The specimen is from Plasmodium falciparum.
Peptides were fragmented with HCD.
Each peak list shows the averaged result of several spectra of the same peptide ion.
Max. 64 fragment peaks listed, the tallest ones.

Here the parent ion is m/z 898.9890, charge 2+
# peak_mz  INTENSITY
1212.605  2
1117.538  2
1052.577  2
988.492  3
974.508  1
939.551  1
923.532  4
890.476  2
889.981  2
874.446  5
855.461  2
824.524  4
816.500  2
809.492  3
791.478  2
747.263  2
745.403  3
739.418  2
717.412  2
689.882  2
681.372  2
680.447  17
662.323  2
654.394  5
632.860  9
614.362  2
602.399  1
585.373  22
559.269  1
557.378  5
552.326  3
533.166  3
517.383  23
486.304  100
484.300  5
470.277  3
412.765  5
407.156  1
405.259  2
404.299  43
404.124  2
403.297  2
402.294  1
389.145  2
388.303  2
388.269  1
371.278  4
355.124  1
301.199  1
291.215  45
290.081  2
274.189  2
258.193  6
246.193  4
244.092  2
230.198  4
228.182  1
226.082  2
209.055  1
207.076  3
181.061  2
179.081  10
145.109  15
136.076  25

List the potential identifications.
(+144.10)-LIDVC(+57.02)ENEYLLK(+144.10) - secure

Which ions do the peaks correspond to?
136.076	imm Y
145.109	cleaved tag
226.082	int(EN-H2O)
230.198	a1+
244.092	int(EN)
258.193	b1+
274.189	y1-NH3+
290.081	int(C(+57.02)E)
291.215	y1+
371.278	b2+
389.145	int(VC(+57.02)E)
404.124	int(C(+57.02)EN)
404.299	y2+
407.156	int(NEY)
486.304	b3+
517.383	y3+
533.166	int(C(+57.02)ENE)
557.378	a4+
585.373	b4+
680.447	y4+
717.412	a5+
745.403	b5+
791.478	y5-H2O+
809.492	y5+
874.446	b6+
889.981	parent-H2O++
890.476	parent-NH3++
923.532	y6+
988.492	b7+
1052.577	y7+
1117.538	b8+
1212.605	y8+

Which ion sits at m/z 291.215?
m/z 291.215: y1+, the last residue (K), charge 1+.

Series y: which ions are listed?
y1, y2, y3, y4, y5, y6, y7 and y8.

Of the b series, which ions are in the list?
b1, b2, b3, b4, b5, b6, b7 and b8.